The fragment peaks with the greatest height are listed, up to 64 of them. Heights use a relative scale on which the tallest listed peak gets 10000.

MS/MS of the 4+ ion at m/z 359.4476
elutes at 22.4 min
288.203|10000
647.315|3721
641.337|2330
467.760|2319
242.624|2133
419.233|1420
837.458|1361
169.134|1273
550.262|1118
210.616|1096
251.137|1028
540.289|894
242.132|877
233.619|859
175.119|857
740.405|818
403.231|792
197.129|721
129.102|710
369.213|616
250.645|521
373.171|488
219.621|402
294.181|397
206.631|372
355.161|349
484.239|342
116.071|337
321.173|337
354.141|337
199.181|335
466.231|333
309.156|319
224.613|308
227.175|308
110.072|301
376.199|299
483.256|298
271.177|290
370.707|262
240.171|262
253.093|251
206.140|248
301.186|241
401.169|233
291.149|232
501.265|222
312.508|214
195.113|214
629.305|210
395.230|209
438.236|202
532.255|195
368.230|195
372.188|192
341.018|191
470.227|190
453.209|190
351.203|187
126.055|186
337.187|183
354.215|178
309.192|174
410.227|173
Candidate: KKQ(+0.98)DPPVTHDLR 0.99
Modified residues: deamidation on Q3
Elemental formula: C62H103N19O20
Theoretical neutral mass: 1433.7627 Da
Bonds covered: 9 of 11
Protein: DnaJ homolog subfamily B member 1 (DNAJB1, P25685)
Residues whose order the peaks leave open: Q3-D4
Fragment ions: 175.12 -> y(1) | 288.20 -> y(2) | 403.23 -> y(3) | 540.29 -> y(4) | 641.34 -> y(5) | 321.17 -> y(5)^2+ | 740.41 -> y(6) | 370.71 -> y(6)^2+ | 837.46 -> y(7) | 419.23 -> y(7)^2+ | 467.76 -> y(8)^2+ | 129.10 -> b(2)^2+ | 501.27 -> b(4) | 251.14 -> b(4)^2+ | 271.18 -> y(2)-NH3 | 410.23 -> y(7)-H2O^2+ | 240.17 -> b(2)-NH3 | 368.23 -> b(3)-H2O | 369.21 -> b(3)-NH3 | 483.26 -> b(4)-H2O | 484.24 -> b(4)-NH3 | 242.13 -> b(4)-H2O^2+ | 242.62 -> b(4)-NH3^2+ | 291.15 -> b(5)-NH3^2+ | 169.13 -> internal PV-CO | 195.11 -> internal PP | 197.13 -> internal PV | 253.09 -> internal HD | 294.18 -> internal PPV | 354.14 -> internal THD | 373.17 -> internal KQ(+0.98)D | 395.23 -> internal PPVT | 453.21 -> internal VTHD | 470.23 -> internal KQ(+0.98)DP | 550.26 -> internal PVTHD | 647.32 -> internal PPVTHD | 110.07 -> H immonium

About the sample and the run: Taxonomy: Homo sapiens. The protein sample was treated with trypsin for digestion. The method of fragmentation was HCD.